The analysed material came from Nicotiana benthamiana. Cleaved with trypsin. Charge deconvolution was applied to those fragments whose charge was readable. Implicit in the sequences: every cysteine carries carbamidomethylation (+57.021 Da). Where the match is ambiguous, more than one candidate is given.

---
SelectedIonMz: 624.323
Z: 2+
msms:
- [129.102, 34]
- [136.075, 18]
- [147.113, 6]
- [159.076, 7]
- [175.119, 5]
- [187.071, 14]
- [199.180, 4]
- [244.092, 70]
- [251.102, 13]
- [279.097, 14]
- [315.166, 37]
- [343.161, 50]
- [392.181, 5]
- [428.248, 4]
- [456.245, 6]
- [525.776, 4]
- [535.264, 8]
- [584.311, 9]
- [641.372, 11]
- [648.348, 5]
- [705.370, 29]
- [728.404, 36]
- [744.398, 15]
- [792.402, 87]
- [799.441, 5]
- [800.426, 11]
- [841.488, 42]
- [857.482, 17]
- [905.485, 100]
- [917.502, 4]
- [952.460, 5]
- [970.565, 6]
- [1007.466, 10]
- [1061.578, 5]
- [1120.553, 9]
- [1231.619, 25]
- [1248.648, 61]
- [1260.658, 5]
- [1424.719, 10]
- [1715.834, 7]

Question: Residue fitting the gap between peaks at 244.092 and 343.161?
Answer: The separation is 99.069, consistent with valine (V) at residue mass 99.068.

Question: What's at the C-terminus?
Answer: R = arginine.

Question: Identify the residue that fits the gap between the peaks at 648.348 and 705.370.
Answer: It works out to 57.022, which fits glycine (G) (residue mass 57.021).

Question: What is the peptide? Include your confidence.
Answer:
- DAGVISGLNVM[Oxidation]R (prob. 99%)

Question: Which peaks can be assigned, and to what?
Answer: y(1) at 175.119, y(4) at 535.264, y(5) at 648.348, y(6) at 705.370, y(7) at 792.402, y(8) at 905.485, y(10) at 1061.578, b(2) at 187.071, b(3) at 244.092, b(4) at 343.161, b(5) at 456.245, y(6)-CH4SO at 641.372, y(7)-CH4SO at 728.404, y(8)-CH4SO at 841.488, a(2) at 159.076, a(4) at 315.166, a(5) at 428.248

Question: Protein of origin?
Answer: Heat shock cognate 70 kDa protein (LOC104232482, A0A1U7XAQ7, Nicotiana sylvestris), residues 164 to 175 (not unique: other genes encoding it, 8).

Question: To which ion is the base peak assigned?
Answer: The ion at m/z 905.485 is y(8), corresponding to the last 8 residues (ISGLNVMR), charge 1+.

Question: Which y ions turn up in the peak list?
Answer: y1, y4, y5, y6, y7, y8 and y10.